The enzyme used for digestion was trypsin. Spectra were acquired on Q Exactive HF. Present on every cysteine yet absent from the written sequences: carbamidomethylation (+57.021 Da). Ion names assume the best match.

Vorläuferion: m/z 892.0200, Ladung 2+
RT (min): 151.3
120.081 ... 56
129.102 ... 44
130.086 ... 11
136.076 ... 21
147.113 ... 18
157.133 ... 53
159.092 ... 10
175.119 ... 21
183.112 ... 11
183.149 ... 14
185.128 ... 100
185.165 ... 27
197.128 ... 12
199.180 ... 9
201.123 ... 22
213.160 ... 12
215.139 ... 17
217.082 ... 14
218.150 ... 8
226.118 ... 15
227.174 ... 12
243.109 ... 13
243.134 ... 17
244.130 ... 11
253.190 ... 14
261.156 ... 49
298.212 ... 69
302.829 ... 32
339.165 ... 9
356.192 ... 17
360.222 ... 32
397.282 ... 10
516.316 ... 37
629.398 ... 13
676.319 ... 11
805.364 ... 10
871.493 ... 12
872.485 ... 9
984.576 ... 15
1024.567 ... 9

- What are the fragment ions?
    185.13 b2
  298.21 b3
  157.13 a2
  261.16 y2
  129.10 y1-18
  516.32 y5
  360.22 y3
  185.17 internal IV-28
  201.12 internal VT
  147.11 y1
  356.19 internal LNQ
  984.58 y9
  217.08 internal TD
  243.11 internal NQ
  629.40 y6
  871.49 y8
  213.16 internal IV
  227.17 internal LI
  130.09 y1-17
  183.11 internal VT-18
  244.13 y2-17
  397.28 b4
  199.18 internal LI-28

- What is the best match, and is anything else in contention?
  ALIVTDSVLNQLGVVNK
Est. probability: 0.99
Also possible: n/a

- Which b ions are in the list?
  b2, b3 and b4.

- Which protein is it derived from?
  Probable alcohol dehydrogenase (PMI0657, B4ESZ6, Proteus mirabilis), residues 34 to 50.

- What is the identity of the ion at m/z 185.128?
  The ion observed at m/z 185.128 is b2. It represents the first 2 residues (AL), charge 1+.